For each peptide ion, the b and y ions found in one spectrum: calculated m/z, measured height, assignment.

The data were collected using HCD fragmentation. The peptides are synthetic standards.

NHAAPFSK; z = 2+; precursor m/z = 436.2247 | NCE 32
147.1128 | 4543 = y1
234.1448 | 5156 = y2
239.6366 | 13 = y4(2+)
246.1217 | 598 = b5(2+)
252.1091 | 10000 = b2
319.6559 | 67 = b6(2+)
323.1462 | 3638 = b3
379.2032 | 6143 = y7(2+)
381.2133 | 623 = y3
394.1833 | 4717 = b4
478.2660 | 5693 = y4
491.2361 | 573 = b5
549.3031 | 3230 = y5
620.3402 | 7764 = y6
638.3045 | 954 = b6
725.3365 | 285 = b7
757.3992 | 217 = y7

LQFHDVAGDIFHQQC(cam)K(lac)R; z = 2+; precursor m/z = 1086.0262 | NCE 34
175.1190 | 10000 = y1
242.1499 | 7822 = b2
526.2772 | 2808 = b4
641.3042 | 9585 = b5

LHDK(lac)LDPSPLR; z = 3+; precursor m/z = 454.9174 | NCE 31
175.1190 | 5962 = y1
193.1315 | 800 = y3(2+)
236.6475 | 191 = y4(2+)
251.1503 | 2722 = b2
283.6503 | 421 = b4(2+)
285.1739 | 3408 = y5(2+)
288.2030 | 959 = y2
340.1923 | 787 = b5(2+)
342.6874 | 54 = y6(2+)
366.1772 | 1299 = b3
385.2558 | 7627 = y3
397.7058 | 967 = b6(2+)
472.2878 | 2627 = y4
566.2933 | 7510 = b4
569.3406 | 10000 = y5
625.3304 | 327 = y10(2+)
679.3774 | 4934 = b5
684.3675 | 672 = y6
794.4043 | 5786 = b6

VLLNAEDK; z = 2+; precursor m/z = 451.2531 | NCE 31
147.1128 | 2369 = y1
213.1598 | 3618 = b2
262.1397 | 1620 = y2
326.2438 | 173 = b3
345.1768 | 103 = y6(2+)
391.1823 | 876 = y3
440.2867 | 63 = b4
462.2195 | 1956 = y4
511.3239 | 49 = b5
576.2624 | 2822 = y5
640.3665 | 9 = b6
689.3464 | 10000 = y6
755.3934 | 64 = b7
802.4305 | 2883 = y7

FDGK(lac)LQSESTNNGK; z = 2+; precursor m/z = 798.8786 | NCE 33
147.1128 | 1046 = y1
204.1343 | 1732 = y2
263.1026 | 2864 = b2
318.1772 | 2061 = y3
320.1241 | 931 = b3
432.2201 | 2600 = y4
520.2402 | 4360 = b4
533.2678 | 2250 = y5
620.2998 | 4929 = y6
633.3243 | 932 = b5
639.3203 | 203 = y11(2+)
749.3424 | 3093 = y7
761.3828 | 477 = b6
836.3745 | 9927 = y8
964.4330 | 6655 = y9
1077.5171 | 10000 = y10
1277.6332 | 437 = y11
1334.6547 | 1242 = y12
1449.6816 | 324 = y13

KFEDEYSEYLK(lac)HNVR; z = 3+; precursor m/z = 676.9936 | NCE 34
175.1190 | 4595 = y1
263.1483 | 1370 = y4(2+)
274.1874 | 809 = y2
276.1707 | 817 = b2
363.2063 | 1816 = y5(2+)
388.2303 | 3411 = y3
405.2133 | 411 = b3
419.7483 | 783 = y6(2+)
501.2800 | 1339 = y7(2+)
520.2402 | 647 = b4
525.2892 | 10000 = y4
565.8013 | 392 = y8(2+)
609.3173 | 947 = y9(2+)
649.2828 | 889 = b5
690.8489 | 878 = y10(2+)
725.4053 | 9590 = y5
755.3702 | 365 = y11(2+)
812.3461 | 883 = b6
812.8837 | 1180 = y12(2+)
821.3752 | 288 = b12(2+)
838.4894 | 6392 = y6
877.4050 | 1417 = y13(2+)
878.3967 | 889 = b13(2+)
899.3781 | 603 = b7
950.9392 | 1429 = y14(2+)
1001.5527 | 4622 = y7
1028.4208 | 2681 = b8
1130.5953 | 2112 = y8
1191.4840 | 1041 = b9
1217.6273 | 3628 = y9
1304.5681 | 875 = b10
1380.6907 | 1150 = y10
1624.7601 | 305 = y12

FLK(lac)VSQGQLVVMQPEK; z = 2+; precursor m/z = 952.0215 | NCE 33
147.1128 | 1108 = y1
261.1598 | 1333 = b2
373.2082 | 6816 = y3
461.2758 | 10000 = b3
501.2667 | 930 = y4
560.3442 | 811 = b4
632.3073 | 2646 = y5
731.3756 | 2443 = y6
830.4440 | 1371 = y7
943.5281 | 490 = y8
1071.5867 | 745 = y9
1128.6082 | 2235 = y10
1256.6667 | 926 = y11
1343.6987 | 4900 = y12
1442.7672 | 1654 = y13
1642.8833 | 503 = y14

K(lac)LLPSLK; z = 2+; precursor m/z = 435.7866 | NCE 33
147.1128 | 4211 = y1
260.1969 | 2344 = y2
314.2074 | 4109 = b2
347.2289 | 1837 = y3
427.2915 | 3269 = b3
444.2816 | 10000 = y4
557.3657 | 6006 = y5
611.3763 | 287 = b5
670.4498 | 2103 = y6

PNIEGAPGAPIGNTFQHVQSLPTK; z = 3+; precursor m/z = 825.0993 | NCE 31
147.1128 | 1320 = y1
212.1030 | 10000 = b2
248.1605 | 581 = y2
325.1870 | 2634 = b3
345.2133 | 5894 = y3
454.2296 | 2051 = b4
458.2973 | 292 = y4
545.3293 | 1163 = y5
582.2882 | 1819 = b6
673.3879 | 956 = y6
679.3409 | 169 = b7
700.3701 | 170 = y12(2+)
728.8808 | 611 = y13(2+)
772.4564 | 564 = y7
785.4229 | 57 = y14(2+)
807.3995 | 1399 = b9
833.9492 | 3696 = y15(2+)
851.4208 | 37 = b17(2+)
869.4678 | 659 = y16(2+)
897.9785 | 59 = y17(2+)
909.5153 | 665 = y8
946.5049 | 5283 = y18(2+)
982.0234 | 592 = y19(2+)
1008.5003 | 53 = b20(2+)
1010.5342 | 320 = y20(2+)
1017.5364 | 124 = b11
1037.5739 | 186 = y9
1075.0554 | 68 = y21(2+)
1131.5975 | 330 = y22(2+)
1184.6422 | 279 = y10
1285.6899 | 83 = y11
1289.6484 | 37 = b14
1399.7328 | 65 = y12
1436.7168 | 154 = b15
1456.7543 | 969 = y13
1569.8384 | 90 = y14
1666.8911 | 409 = y15

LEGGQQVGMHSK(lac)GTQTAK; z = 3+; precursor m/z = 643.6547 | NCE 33
147.1128 | 5210 = y1
218.1499 | 2622 = y2
243.1339 | 4478 = b2
300.1554 | 936 = b3
319.1976 | 1261 = y3
447.2562 | 809 = y4
515.2698 | 1649 = y9(2+)
605.3253 | 1877 = y6
609.3008 | 3450 = y11(2+)
658.8350 | 2791 = y12(2+)
722.8643 | 1129 = y13(2+)
786.8936 | 886 = y14(2+)
805.4414 | 1565 = y7
815.4043 | 2443 = y15(2+)
843.9150 | 10000 = y16(2+)
892.4734 | 3809 = y8
908.4363 | 2734 = y17(2+)
1029.5323 | 2883 = y9
1217.5942 | 6250 = y11
1316.6627 | 1526 = y12

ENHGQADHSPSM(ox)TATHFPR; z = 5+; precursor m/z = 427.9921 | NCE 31
136.5895 | 88 = y2(2+)
175.1190 | 3289 = y1
210.1237 | 1290 = y3(2+)
243.4661 | 190 = y6(3+)
244.0928 | 222 = b2
272.1717 | 8213 = y2
277.1487 | 41 = y7(3+)
278.6532 | 5791 = y4(2+)
297.1231 | 523 = b8(3+)
326.1338 | 63 = b9(3+)
326.1605 | 155 = y8(3+)
329.1770 | 4937 = y5(2+)
355.1712 | 509 = y9(3+)
364.6956 | 6509 = y6(2+)
387.5221 | 1271 = y10(3+)
415.2194 | 3782 = y7(2+)
419.2401 | 10000 = y3
445.1810 | 356 = b8(2+)
462.2191 | 821 = y12(3+)
488.7371 | 3198 = y8(2+)
524.2404 | 774 = y14(3+)
532.2531 | 553 = y9(2+)
537.2234 | 479 = b10(2+)
556.2991 | 2998 = y4
566.2318 | 138 = b5
573.2376 | 137 = b16(3+)
580.7795 | 2275 = y10(2+)
585.9338 | 95 = y16(3+)
622.2604 | 2484 = b17(3+)
624.2955 | 1017 = y11(2+)
657.3467 | 2325 = y5
728.3839 | 476 = y6
740.2995 | 44 = b14(2+)
829.4315 | 359 = y7
889.3547 | 116 = b8
976.3867 | 91 = b9
1063.4989 | 110 = y9
1073.4395 | 23 = b10